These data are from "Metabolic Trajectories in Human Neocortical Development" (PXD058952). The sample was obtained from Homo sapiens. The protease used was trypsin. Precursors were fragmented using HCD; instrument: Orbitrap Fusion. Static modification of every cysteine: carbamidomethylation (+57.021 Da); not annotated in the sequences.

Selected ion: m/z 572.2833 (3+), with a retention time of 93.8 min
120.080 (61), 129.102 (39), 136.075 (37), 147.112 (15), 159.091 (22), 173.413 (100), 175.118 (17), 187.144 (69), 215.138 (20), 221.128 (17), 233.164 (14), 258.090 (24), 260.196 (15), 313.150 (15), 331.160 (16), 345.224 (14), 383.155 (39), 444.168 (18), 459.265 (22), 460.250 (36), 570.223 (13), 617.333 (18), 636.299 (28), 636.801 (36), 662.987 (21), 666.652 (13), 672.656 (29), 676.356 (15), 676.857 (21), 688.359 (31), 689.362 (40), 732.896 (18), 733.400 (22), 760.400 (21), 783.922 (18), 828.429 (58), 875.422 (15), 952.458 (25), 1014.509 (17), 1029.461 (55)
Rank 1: SGSVLPCWPNSAAAAAR - 0.90
Modified residues: only the fixed ones
Molecular formula: C73H115N23O23S
Calculated mass: 1713.8257 Da
Mass error: +1.4 ppm
Species: Homo sapiens
Order taken from the database: S1-V4, P6-C7, P9-N10, S11-A12
Annotated peaks: {"828.429": "y(9)", "636.801": "y(12)++ 13C", "636.299": "y(12)++", "159.091": "immonium W", "459.265": "y(5)", "617.333": "y(7)", "1014.509": "y(10)", "175.118": "y(1)", "331.160": "b(4)", "313.150": "b(4)-H2O"}